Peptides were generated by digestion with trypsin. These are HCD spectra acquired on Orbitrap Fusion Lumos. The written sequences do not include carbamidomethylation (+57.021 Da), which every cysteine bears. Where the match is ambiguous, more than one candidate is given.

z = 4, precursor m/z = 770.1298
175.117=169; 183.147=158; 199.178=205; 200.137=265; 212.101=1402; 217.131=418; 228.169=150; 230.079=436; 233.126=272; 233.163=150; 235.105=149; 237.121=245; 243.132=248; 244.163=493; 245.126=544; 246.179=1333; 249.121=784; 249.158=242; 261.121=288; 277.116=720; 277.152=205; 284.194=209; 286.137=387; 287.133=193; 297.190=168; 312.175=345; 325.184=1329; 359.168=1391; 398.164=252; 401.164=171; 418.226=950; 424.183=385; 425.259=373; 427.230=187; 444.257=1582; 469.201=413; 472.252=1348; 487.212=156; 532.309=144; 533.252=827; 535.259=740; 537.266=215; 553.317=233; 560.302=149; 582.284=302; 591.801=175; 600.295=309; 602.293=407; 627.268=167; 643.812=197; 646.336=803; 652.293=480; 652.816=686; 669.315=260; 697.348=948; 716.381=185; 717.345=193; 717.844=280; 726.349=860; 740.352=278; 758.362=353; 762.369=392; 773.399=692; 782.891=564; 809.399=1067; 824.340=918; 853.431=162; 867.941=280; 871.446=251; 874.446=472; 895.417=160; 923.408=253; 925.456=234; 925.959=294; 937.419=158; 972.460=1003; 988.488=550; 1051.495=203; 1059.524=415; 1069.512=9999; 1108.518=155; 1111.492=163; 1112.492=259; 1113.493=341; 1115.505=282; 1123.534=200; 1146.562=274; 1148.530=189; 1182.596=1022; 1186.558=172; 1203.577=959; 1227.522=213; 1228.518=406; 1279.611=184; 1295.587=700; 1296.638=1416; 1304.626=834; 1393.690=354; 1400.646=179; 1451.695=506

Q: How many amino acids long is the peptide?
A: Residues: 29.

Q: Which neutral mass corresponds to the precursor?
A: Computed: 3076.490 Da. Method: (m/z − 1.00728) × 4.

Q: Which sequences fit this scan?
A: {"ETGQALSALEDLDGLLFTGSANTGYQLHR": "99%"}

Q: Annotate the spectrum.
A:
175.117	y1
284.194	internal GLL
286.137	internal LDG
287.133	internal TGQ
312.175	y2
398.164	b4-H2O
401.164	internal DLDG
425.259	y3
469.201	b5-H2O
487.212	b5
553.317	y4
582.284	b6-H2O
600.295	b6
602.293	y11++
643.812	y12-H2O++
652.816	y12++
669.315	b7-H2O
716.381	y5
717.345	y13-H2O++
717.844	y13-H2O++ 13C
726.349	y13++
740.352	b8-H2O
758.362	b8
773.399	y6
782.891	y14++
853.431	b9-H2O
867.941	y16++
871.446	b9
874.446	y7
925.456	y17++
925.959	y17++ 13C
988.488	y8
1059.524	y9
1115.505	b11
1146.562	y10
1186.558	y11-NH3
1203.577	y11
1304.626	y12
1400.646	b14
1451.695	y13

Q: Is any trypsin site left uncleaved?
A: No, none.

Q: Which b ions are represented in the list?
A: b5, b6, b8, b9, b11 and b14.

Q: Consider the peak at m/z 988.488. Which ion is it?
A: Peak m/z 988.488 -> y8: the last 8 residues (NTGYQLHR), charge 1+.